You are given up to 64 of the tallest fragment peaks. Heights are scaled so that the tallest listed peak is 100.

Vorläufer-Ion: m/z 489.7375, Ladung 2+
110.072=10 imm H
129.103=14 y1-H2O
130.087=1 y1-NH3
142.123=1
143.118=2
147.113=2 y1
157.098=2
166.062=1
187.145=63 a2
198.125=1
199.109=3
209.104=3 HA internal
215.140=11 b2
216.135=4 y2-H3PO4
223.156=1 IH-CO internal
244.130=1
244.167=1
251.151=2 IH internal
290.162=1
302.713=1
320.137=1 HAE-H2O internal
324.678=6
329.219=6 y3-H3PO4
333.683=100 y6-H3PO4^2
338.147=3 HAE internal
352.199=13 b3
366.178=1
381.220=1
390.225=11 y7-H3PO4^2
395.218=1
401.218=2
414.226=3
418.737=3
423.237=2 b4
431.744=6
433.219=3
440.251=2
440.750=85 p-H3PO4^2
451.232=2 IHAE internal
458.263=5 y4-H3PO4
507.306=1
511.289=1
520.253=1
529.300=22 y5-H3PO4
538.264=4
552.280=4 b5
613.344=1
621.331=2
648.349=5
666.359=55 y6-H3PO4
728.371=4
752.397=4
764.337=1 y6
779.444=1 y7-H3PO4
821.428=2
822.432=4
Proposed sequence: TIHAELS(+79.97)K
Chance of being right: 99%
PTMs: phosphorylation on S7; Molecular formula: C39H68N11O16P; Calculated mass: 977.4583 Da; Share of listed intensity explained: 85%; Source protein: Peptidyl-prolyl cis-trans isomerase FKBP8 (FKBP8, Q14318); Protein positions: 341-348; Residues whose order the peaks leave open: T1-I2, L6-S7

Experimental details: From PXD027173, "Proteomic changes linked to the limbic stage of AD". This one is from Homo sapiens. Recorded for this sample: material: brain tissue, perirhinal cortex; clinical group: Alzheimer's disease (Braak stage III-IV); extract: Fe(III)-IMAC phosphopeptide enrichment. Proteins were subjected to digestion with trypsin. Instrument: Q Exactive HF (fragmentation by HCD).